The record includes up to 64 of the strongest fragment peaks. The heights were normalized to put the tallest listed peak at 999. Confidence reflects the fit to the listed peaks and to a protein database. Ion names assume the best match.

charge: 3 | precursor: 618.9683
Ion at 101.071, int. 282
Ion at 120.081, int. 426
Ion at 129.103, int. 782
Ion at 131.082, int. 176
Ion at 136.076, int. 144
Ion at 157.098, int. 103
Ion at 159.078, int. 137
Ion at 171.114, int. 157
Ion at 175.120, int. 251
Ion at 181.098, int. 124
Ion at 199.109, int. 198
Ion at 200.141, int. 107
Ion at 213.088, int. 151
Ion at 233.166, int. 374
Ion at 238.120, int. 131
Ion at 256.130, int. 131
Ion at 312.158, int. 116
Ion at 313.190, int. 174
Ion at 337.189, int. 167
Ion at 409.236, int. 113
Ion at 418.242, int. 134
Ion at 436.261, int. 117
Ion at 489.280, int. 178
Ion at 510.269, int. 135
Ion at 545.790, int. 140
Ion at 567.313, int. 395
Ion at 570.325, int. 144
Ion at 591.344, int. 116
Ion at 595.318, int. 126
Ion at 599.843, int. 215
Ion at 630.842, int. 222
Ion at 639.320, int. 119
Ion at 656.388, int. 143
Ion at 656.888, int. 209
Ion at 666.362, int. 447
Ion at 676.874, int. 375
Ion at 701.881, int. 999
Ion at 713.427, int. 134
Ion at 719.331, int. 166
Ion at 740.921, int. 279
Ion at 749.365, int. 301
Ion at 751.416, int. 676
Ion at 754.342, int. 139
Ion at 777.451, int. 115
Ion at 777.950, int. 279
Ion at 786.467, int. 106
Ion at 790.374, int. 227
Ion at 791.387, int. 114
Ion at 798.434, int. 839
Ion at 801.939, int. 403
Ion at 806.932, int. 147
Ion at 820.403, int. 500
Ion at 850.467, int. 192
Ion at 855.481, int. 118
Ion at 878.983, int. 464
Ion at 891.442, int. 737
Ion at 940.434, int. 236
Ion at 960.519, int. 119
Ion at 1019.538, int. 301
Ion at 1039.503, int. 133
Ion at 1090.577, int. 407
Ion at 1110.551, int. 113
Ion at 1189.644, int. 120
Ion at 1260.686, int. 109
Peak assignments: y1 (175.120) | y3 (409.236) | y5 (639.320) | y6 (754.342) | y7 (940.434) | y8 (1039.503) | y9 (1110.551) | b2 (159.078) | a2 (131.082) | immonium Q (101.071) | immonium F (120.081)
Assignment: SAQPDVFAVWDTEPHR
Certainty: 90%
Modified residues: none | Molecular formula: C83H119N23O26 | Backbone bonds with an ion: 8 of 15 | Protein match: Histidine phosphatase superfamily (DEACI_1927, A0A8S0VWV4) | Residues: 135-150 | Species: Acididesulfobacillus acetoxydans | Neutral mass: 1853.883 Da | Residues whose order the peaks leave open: S1-A2, Q3-F7, T12-E13, P14-H15
Probable second peptide in the scan: VGPTVAAAVAKAAMESGVAR (3+, m/z 619.34): b2 (157.098) | y5 (489.280) | y7 (749.365) | y8 (820.403) | y9 (891.442) | y10 (1019.538) | y11 (1090.577) | y12 (1189.644) | y13 (1260.686)

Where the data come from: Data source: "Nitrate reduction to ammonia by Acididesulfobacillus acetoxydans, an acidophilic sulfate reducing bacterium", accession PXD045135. Sample origin: Acididesulfobacillus acetoxydans. The sample: strain: DSM 29876; material: cells; medium: anoxic basal medium with glycerol and yeast extract; time: mid-exponential phase; treatment: nitrate as electron acceptor (20 mM nitrate). The digesting enzyme was trypsin. Mass spectrometer: Orbitrap Exploris 480. Fragmentation method: HCD.